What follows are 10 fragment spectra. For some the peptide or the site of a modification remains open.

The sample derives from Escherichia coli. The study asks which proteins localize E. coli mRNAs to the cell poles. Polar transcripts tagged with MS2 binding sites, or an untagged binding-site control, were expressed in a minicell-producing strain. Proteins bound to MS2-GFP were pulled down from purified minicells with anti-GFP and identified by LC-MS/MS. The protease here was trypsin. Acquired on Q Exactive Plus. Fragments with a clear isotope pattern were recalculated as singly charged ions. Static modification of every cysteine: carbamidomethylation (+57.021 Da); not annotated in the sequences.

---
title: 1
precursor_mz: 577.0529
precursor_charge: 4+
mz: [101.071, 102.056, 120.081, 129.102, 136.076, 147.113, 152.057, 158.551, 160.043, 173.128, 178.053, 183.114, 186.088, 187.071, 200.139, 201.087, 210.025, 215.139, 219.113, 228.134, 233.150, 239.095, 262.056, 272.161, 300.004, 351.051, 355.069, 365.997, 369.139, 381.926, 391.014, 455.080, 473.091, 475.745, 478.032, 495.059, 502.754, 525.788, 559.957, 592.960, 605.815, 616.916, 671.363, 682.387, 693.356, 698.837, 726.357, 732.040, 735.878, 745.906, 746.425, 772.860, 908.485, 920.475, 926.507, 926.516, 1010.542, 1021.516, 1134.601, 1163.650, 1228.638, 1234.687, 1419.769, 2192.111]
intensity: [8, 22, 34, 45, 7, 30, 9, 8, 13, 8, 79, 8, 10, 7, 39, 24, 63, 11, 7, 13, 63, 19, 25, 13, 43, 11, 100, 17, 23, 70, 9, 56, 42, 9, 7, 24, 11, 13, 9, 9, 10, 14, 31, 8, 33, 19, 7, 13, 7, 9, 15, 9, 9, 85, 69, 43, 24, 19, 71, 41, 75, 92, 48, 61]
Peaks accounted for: immonium Q at 101.071; immonium F at 120.081; y1-H2O at 129.102; y1 at 147.113; a2 at 200.139; b2 at 228.134; y9²⁺ at 525.788; y20³⁺ at 693.356; y14²⁺ at 745.906; y10 at 1163.650; y11 at 1234.687; y13 at 1419.769; y21 at 2192.111
Matches: {"INSAKDDAAGQAIANRFTSNIK": "probable, 90%"}
Modifications: none

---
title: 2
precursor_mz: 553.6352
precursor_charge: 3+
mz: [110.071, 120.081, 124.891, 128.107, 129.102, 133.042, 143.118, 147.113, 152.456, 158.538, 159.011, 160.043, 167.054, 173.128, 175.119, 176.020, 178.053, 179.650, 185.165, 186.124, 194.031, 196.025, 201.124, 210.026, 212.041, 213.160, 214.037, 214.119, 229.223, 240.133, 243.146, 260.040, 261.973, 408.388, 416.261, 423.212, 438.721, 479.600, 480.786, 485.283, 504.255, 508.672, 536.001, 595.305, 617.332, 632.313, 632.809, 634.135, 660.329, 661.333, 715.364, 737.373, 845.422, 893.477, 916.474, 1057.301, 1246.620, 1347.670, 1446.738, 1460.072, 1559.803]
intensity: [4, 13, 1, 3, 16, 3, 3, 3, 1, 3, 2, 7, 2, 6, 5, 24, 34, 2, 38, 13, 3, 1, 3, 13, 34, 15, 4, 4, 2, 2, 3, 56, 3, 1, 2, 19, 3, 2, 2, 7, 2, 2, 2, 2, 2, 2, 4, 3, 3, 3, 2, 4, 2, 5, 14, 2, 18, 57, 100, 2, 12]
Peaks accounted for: immonium C(cam) at 133.042; int. VT-CO at 173.128; y1 at 175.119; a2 at 185.165; int. VT at 201.124; b2 at 213.160; y3 at 416.261; y10²⁺ at 595.305; y5 at 660.329; y13-NH3²⁺ at 715.364; y8 at 916.474; y11 at 1246.620; y12 at 1347.670; y13 at 1446.738; y14 at 1559.803
Matches: {"VIVTGCLGAKEDQIR": "secure, 99%"}
Modifications: only the fixed ones

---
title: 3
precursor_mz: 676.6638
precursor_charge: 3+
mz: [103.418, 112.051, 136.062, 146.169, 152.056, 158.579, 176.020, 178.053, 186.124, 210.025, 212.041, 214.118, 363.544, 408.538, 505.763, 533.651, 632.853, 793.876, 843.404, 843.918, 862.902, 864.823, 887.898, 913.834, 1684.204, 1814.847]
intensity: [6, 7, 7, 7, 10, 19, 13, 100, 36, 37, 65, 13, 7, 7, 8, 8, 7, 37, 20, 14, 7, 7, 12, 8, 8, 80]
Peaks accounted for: a2 at 186.124; b2 at 214.118; y15²⁺ at 793.876; y16²⁺ at 843.404; b17²⁺ at 862.902; y17 at 1814.847
Matches: {"NVEVFDTGGRGATTTFAER": "uncertain, 60%"}

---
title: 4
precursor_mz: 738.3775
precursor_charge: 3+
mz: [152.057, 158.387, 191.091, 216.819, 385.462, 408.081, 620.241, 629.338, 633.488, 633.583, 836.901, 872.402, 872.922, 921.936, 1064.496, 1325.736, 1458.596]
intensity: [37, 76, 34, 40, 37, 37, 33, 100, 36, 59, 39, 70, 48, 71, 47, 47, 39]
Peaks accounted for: y10²⁺ at 629.338; y14²⁺ at 836.901; y15²⁺ at 872.402; y16²⁺ at 921.936
Matches: {"IGSLVANDADSYRYLAESIR": "uncertain, 60%"}

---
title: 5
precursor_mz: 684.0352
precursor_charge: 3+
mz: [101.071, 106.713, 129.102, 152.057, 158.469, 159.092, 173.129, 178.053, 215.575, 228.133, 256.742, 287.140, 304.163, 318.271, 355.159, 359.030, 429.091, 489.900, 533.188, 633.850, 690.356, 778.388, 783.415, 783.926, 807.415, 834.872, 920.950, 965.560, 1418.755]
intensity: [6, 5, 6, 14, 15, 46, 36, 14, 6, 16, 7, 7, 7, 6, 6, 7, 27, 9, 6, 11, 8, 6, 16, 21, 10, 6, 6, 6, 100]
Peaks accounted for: immonium Q at 101.071; y1-H2O at 129.102; b2 at 228.133; y16²⁺ at 783.415; y9 at 965.560; y15 at 1418.755
Matches: {"LNSAVFPGGQGGPLMHVIAGK": "uncertain, 60%"}

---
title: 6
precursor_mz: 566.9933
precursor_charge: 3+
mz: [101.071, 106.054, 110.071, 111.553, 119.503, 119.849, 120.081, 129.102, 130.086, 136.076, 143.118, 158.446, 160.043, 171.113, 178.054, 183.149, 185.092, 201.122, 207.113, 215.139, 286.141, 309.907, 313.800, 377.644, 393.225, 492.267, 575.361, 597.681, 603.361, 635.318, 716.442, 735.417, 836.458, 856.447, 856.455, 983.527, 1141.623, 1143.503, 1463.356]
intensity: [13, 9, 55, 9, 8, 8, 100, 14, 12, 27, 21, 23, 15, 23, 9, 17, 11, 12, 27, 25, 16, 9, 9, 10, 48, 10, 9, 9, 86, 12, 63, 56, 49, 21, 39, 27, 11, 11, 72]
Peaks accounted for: immonium H at 110.071; immonium F at 120.081; y1-H2O at 129.102; y1-NH3 at 130.086; b4 at 393.225; y9²⁺ at 492.267; a6 at 575.361; b6 at 603.361; b7 at 716.442; y8 at 836.458; y9 at 983.527
Matches: {"HAIAPLLFGADHPVLK": "probable, 90%"}
Modifications: none

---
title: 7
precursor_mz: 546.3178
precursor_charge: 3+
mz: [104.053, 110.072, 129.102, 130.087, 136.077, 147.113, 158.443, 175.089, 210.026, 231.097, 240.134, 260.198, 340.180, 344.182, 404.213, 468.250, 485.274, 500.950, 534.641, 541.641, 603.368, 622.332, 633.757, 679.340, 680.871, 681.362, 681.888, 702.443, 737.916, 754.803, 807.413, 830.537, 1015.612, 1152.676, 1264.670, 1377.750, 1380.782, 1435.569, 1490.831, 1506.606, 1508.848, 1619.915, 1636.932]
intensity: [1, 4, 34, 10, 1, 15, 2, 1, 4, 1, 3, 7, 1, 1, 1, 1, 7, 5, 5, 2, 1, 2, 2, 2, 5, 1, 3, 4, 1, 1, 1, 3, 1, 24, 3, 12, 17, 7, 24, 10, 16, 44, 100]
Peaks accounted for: immonium H at 110.072; y1-H2O at 129.102; y1-NH3 at 130.087; y1 at 147.113; int. TE at 231.097; b2-NH3 at 240.134; y2 at 260.198; b6²⁺ at 340.180; int. TEL at 344.182; b7²⁺ at 404.213; b4 at 485.274; y5 at 603.368; b5 at 622.332; b12-NH3²⁺ at 680.871; y12-H2O²⁺ at 681.888; y6 at 702.443; b7 at 807.413; y7 at 830.537; y9 at 1015.612; y10 at 1152.676; b11 at 1264.670; b12 at 1377.750; y12 at 1380.782; b13 at 1490.831; y13 at 1508.848; prec at 1636.932
Matches: {"KQLDHGQKVTELLK": "secure, 99%"}
Modifications: none

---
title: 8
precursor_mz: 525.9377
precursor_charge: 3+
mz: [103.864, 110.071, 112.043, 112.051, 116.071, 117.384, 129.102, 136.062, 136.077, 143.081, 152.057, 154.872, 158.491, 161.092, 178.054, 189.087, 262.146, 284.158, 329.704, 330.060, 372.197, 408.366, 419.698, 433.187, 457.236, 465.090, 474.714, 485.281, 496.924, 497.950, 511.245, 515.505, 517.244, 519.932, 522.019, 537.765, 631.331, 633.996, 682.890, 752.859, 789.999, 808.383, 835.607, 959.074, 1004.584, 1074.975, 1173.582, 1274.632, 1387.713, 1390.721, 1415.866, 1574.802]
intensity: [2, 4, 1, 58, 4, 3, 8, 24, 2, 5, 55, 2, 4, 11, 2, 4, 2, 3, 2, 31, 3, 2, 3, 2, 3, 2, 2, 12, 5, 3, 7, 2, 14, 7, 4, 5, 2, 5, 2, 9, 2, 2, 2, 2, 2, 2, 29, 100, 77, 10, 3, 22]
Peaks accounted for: a2 at 161.092; b2 at 189.087; b3-H2O at 284.158; y12³⁺ at 496.924; prec-H2O³⁺ at 519.932; y8²⁺ at 537.765; b6 at 631.331; y9 at 1173.582; y10 at 1274.632; y11 at 1387.713
Matches: {"STLTVEEEQDRLR": "probable, 90%"}
Modifications: none

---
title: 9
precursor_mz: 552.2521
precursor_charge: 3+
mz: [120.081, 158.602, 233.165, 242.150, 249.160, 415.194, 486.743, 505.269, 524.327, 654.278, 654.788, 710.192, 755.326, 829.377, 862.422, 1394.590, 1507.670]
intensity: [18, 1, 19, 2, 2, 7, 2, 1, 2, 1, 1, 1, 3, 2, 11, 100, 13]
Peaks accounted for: immonium F at 120.081; a2 at 233.165; y11²⁺ at 654.278; y12 at 1394.590; y13 at 1507.670
Matches: {"FISNRPCASCEGTR": "uncertain, 60%"}

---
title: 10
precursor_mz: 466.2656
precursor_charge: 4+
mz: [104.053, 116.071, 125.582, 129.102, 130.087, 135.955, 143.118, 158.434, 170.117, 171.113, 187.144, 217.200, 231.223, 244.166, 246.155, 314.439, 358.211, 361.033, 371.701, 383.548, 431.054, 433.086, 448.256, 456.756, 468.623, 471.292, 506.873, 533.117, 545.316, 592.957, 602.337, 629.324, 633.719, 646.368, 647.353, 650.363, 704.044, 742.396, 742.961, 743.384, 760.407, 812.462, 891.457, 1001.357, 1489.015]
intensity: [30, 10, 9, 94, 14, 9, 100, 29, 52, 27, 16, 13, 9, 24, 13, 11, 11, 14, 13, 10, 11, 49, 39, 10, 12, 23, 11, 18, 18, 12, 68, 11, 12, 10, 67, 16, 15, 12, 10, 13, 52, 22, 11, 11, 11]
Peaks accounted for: immonium M at 104.053; y1-H2O at 129.102; y1-NH3 at 130.087; y2 at 244.166; y3 at 358.211; y4 at 471.292; y5 at 602.337; y7 at 812.462
Matches: {"LKSTYTDKLPLMINPK": "probable, 90%"}
Modifications: none